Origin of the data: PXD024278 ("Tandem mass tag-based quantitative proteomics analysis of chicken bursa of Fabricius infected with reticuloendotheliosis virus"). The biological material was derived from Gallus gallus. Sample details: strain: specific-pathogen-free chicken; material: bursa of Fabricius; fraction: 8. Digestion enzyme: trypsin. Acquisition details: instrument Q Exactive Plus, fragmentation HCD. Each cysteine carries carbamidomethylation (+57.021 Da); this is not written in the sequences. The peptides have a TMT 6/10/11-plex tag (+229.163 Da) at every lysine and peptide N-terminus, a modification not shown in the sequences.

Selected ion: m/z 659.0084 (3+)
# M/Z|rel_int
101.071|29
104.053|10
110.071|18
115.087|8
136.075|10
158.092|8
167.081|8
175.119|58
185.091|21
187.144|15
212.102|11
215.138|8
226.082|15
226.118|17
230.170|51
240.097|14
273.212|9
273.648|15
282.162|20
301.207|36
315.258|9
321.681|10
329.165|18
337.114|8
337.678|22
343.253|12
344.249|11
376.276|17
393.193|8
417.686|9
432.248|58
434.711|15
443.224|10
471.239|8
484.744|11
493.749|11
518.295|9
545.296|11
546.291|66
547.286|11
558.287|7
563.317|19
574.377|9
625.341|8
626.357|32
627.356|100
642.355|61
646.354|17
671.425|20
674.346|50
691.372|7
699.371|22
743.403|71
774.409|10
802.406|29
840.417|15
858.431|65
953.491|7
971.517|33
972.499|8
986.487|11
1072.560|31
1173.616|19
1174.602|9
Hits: {"AMNQQTTLDTPQLER": "99%"}
Modified residues: only the fixed ones | Molecular formula: C79[13C]4H140N23[15N]O29S | Theoretical neutral mass: 1974.0043 Da | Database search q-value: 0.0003 | Protein: E3 ubiquitin-protein ligase UBR5 (UBR5, A0A8V0YDJ7) | Location: 1969-1983 | Taxon: Gallus gallus
Fragment assignments:
mz,ion
175.119,y1
642.355,y5
321.681,y5 2+
743.403,y6
858.431,y7
971.517,y8
1072.560,y9
1173.616,y10
301.207,b1
432.248,b2
546.291,b3
674.346,b4
802.406,b5
158.092,y1-NH3
840.417,y7-H2O
986.487,b7-H2O
273.212,a1
518.295,a3
646.354,a4
774.409,a5
187.144,int. TL-CO
215.138,int. TL
226.118,int. PQ
101.071,immonium Q
104.053,immonium M
230.170,intact tag